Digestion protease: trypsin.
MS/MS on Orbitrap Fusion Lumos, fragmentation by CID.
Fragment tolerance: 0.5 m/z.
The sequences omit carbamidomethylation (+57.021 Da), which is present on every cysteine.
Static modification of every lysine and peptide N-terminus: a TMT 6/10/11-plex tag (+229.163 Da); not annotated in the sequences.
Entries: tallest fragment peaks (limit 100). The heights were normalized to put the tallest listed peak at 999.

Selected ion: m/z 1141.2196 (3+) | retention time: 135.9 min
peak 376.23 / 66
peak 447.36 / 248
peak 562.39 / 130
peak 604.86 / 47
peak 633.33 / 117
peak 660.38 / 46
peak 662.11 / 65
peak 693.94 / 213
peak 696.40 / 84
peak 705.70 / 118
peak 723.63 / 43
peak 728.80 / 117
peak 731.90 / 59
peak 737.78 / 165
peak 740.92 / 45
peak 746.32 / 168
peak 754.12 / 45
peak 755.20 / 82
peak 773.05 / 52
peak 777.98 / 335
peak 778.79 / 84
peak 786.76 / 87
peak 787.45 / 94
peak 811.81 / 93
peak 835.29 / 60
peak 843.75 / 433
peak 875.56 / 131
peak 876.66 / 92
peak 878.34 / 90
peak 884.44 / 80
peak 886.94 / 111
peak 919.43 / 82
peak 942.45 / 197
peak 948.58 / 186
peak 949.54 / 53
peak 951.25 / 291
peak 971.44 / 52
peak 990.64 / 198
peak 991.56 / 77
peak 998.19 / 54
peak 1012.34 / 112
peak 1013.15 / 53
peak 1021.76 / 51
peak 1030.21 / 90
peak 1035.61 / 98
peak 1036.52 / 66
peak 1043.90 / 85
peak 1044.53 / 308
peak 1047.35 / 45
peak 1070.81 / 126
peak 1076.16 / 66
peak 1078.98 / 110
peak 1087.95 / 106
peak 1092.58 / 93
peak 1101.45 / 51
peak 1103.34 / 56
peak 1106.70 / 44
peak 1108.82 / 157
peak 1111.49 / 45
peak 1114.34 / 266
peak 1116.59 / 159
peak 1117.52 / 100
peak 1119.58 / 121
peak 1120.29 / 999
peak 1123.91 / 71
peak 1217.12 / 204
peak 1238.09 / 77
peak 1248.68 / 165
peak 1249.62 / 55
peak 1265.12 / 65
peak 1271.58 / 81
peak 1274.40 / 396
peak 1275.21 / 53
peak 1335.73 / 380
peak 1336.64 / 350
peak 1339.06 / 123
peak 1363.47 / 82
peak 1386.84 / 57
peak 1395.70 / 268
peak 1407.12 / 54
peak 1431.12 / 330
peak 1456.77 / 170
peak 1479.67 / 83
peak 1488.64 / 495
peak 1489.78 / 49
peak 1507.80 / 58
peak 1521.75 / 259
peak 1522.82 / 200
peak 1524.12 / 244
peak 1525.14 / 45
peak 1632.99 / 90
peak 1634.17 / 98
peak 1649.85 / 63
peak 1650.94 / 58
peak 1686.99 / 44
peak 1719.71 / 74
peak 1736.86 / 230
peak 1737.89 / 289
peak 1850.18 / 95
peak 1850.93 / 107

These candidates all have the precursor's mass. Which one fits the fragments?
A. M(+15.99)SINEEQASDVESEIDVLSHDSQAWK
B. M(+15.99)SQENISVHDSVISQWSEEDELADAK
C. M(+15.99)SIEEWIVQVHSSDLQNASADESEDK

Choice B (M(+15.99)SQENISVHDSVISQWSEEDELADAK).

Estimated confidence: 99%
Assignments: y1 376.23, y2 447.36, y3 562.39, y4 633.33, b10++ 693.94, b13++ 843.75, y6 875.56, y6 iso1 876.66, b14++ 886.94, b6 948.58, b6 iso1 949.54, b15++ 951.25, y7 990.64, y7 iso1 991.56, y17++ 1076.16, b17++ 1087.95, a8 1106.70, b8-H2O 1116.59, b8-H2O iso1 1117.52, y8 1119.58, y20++ 1238.09, y9 1248.68, y9 iso1 1249.62, b20-H2O++ 1265.12, b9 1271.58, b20++ 1274.40, y10 1335.73, y10 iso1 1336.64, b21++ 1339.06, b23++ 1431.12, b11-NH3 1456.77, b24++ 1488.64, y11 1521.75, y11 iso1 1522.82, b25++ 1524.12, y12 1649.85, y12 iso1 1650.94, y13 1736.86, y13 iso1 1737.89